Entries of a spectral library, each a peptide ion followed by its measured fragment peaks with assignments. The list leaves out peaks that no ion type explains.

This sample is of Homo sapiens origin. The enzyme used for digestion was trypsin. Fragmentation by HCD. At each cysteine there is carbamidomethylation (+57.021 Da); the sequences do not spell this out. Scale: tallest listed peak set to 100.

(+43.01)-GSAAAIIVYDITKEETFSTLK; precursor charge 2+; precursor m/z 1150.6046
-----
• 120.081 — 2 [Imm-F]
• 129.102 — 2 [y1-18]
• 147.113 — 3 [y1]
• 170.056 — 2 [b2-18]
• 188.067 — 3 [b2]
• 227.176 — 2 [internal II]
• 230.150 — 2 [internal TK]
• 231.109 — 2 [a3]
• 241.092 — 11 [b3-18]
• 256.166 — 3 [internal AAI]
• 259.103 — 30 [b3]
• 260.197 — 4 [y2]
• 298.212 — 2 [internal AII]
• 312.130 — 3 [b4-18]
• 330.140 — 79 [b4]
• 361.245 — 3 [y3]
• 369.250 — 2 [internal AAII]
• 378.165 — 3 [internal VYD]
• 401.177 — 100 [b5]
• 448.277 — 3 [y4]
• 486.269 — 1 [a6]
• 491.250 — 4 [internal IVYD]
• 514.261 — 31 [b6]
• 595.347 — 3 [y5]
• 627.346 — 10 [b7]
• 696.395 — 6 [y6]
• 825.439 — 5 [y7]
• 936.472 — 3 [y8-18]
• 954.486 — 5 [y8]
• 1082.583 — 6 [y9]
• 1183.619 — 7 [y10]
• 1296.705 — 3 [y11]
• 1297.712 — 3 [y11 M+1]
• 1411.729 — 9 [y12]
• 1574.792 — 11 [y13]
• 1655.867 — 2 [y14-18]
• 1673.857 — 9 [y14]
• 1786.966 — 6 [y15]
-----
ID confidence: very strong

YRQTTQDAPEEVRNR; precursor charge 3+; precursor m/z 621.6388
-----
• 101.071 — 7 [Imm-Q]
• 112.087 — 5 [Imm-R-17]
• 136.075 — 13 [Imm-Y]
• 175.118 — 11 [y1]
• 272.668 — 15 [y4(2+)]
• 289.161 — 3 [y2]
• 303.144 — 11 [b2-17]
• 320.171 — 6 [b2]
• 337.189 — 8 [y5(2+)]
• 441.723 — 11 [y7-17(2+)]
• 450.236 — 16 [y7(2+)]
• 477.245 — 7 [y8-17(2+)]
• 485.755 — 100 [y8(2+)]
• 527.305 — 3 [y4-17]
• 543.267 — 3 [y9(2+)]
• 607.298 — 9 [y10(2+)]
• 615.636 — 3 [prec-18(3+)]
• 615.967 — 14 [prec-17(3+)]
• 650.321 — 6 [b5]
• 656.346 — 5 [y5-17]
• 657.818 — 4 [y11(2+)]
• 708.343 — 7 [y12(2+)]
• 763.372 — 3 [y13-18(2+)]
• 763.860 — 6 [y13-17(2+)]
• 772.375 — 7 [y13(2+)]
• 772.874 — 11 [y13(2+) M+1]
• 778.382 — 3 [b6]
• 785.391 — 5 [y6-17]
• 844.899 — 3 [b14(2+)]
• 882.438 — 14 [y7-17]
• 893.407 — 64 [b7]
• 899.466 — 5 [y7]
• 964.444 — 11 [b8]
• 1319.577 — 3 [b11]
-----
ID confidence: very strong

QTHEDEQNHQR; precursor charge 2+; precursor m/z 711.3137
-----
• 110.072 — 39 [Imm-H]
• 175.119 — 23 [y1]
• 303.178 — 15 [y2]
• 350.146 — 46 [b3-17]
• 440.237 — 18 [y3]
• 596.760 — 56 [y9(2+)]
• 682.342 — 15 [y5]
• 702.307 — 85 [prec-18(2+)]
• 702.799 — 100 [prec-17(2+)]
• 811.380 — 45 [y6]
• 926.407 — 59 [y7]
• 1038.433 — 11 [y8-17]
• 1055.451 — 81 [y8]
• 1192.509 — 43 [y9]
-----
ID confidence: very strong